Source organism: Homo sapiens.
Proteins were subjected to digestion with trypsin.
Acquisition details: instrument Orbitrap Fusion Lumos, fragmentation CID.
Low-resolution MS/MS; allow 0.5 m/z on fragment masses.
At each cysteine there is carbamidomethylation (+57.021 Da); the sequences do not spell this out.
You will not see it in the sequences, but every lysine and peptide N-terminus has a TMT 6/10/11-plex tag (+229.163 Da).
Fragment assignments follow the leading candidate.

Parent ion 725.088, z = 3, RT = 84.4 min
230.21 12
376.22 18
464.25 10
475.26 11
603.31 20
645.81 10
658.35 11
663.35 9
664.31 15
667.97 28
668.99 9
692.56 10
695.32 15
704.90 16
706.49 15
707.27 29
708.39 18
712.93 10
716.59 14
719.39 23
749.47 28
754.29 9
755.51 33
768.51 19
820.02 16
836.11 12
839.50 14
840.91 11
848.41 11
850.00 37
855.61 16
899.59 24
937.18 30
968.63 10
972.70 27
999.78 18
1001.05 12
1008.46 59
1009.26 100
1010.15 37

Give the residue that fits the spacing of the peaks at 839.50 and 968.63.
The two peaks differ by 129.13; this matches glutamate (E), residue mass 129.04.

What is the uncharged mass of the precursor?
The neutral mass is 2172.242 Da, from (m/z − 1.00728) × 3.

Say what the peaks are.
376.22 = y1, 464.25 = b2, 475.26 = y2, 603.31 = b7^2, 663.35 = y7^2, 664.31 = b4, 667.97 = b8^2, 707.27 = a5 or y4-18, 719.39 = precursor-18^3, 755.51 = y9^2, 768.51 = b10^2, 820.02 = y10^2, 839.50 = y5, 840.91 = b11-18^2, 848.41 = b6, 850.00 = b11^2, 855.61 = y11^2, 899.59 = b12^2, 937.18 = y12^2, 968.63 = y6

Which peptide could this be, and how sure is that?
AYAEALKENSYVK
Confidence: very strong, 99%
Next best: nothing close

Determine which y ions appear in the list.
y1, y2, y5, y6, y7, y9, y10, y11 and y12.

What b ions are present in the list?
b2, b4, b6, b7, b8, b10, b11 and b12.